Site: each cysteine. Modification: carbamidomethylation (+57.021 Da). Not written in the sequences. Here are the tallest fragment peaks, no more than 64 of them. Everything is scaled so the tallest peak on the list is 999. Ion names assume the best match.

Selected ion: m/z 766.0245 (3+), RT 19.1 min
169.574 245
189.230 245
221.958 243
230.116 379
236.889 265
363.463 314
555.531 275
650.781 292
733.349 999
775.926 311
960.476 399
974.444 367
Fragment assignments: 733.349 -> y6; 960.476 -> y8 +NI; 230.116 -> b2 +TQ; 974.444 -> b8
Best match: TQEMKNEICTTNISNEQQK
Certainty: 0.60

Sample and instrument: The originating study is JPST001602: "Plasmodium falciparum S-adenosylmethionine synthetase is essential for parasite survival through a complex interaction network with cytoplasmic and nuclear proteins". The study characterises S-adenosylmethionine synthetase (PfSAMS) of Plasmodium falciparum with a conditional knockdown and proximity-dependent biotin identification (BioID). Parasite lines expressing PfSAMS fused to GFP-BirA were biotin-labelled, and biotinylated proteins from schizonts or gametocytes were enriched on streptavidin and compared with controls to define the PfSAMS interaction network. Experimental condition: organism: Plasmodium falciparum; strain: NF54; extract: streptavidin pull-down of biotinylated proteins; method: nanoLC-MS/MS Orbitrap Exploris 480 DDA positive mode. The digest was prepared with trypsin. Spectra were acquired by HCD fragmentation.